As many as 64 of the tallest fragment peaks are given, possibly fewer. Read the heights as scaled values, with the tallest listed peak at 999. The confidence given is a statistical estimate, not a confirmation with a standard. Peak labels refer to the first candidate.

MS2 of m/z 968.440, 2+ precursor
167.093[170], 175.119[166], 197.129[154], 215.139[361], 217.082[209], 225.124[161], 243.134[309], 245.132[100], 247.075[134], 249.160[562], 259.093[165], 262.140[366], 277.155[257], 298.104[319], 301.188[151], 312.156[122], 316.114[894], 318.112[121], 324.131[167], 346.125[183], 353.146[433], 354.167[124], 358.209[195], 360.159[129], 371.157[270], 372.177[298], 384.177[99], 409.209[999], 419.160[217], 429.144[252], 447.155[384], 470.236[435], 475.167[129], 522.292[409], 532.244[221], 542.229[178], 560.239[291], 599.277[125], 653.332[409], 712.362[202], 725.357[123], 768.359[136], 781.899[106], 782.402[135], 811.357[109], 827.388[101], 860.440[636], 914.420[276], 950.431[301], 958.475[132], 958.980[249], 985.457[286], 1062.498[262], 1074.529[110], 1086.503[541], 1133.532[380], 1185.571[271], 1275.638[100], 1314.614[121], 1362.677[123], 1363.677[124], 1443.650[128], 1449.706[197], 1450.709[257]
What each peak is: 249.160 = a(2), 277.155 = b(2), 346.125 = internal SEE, 470.236 = y(3), 475.167 = internal SEEE, 599.277 = y(4), 712.362 = y(5), 827.388 = y(6), 914.420 = y(7), 985.457 = y(8), 1086.503 = y(9), 1185.571 = y(10), 1314.614 = y(11), 1443.650 = y(12)
Interpretation: YLSEEEVTASDLEH[Carbamidomethyl]EK
Confidence: 70%
Other contenders: another sequence or form - 30%
Precursor neutral mass: 1934.865 Da

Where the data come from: Species of origin: Fusobacterium nucleatum subsp. nucleatum ATCC 23726. The sample: strain: ATCC 23726; material: cells; genome: NZ_CP028109.1. For digestion, trypsin was used. Acquisition: HCD on Orbitrap Fusion.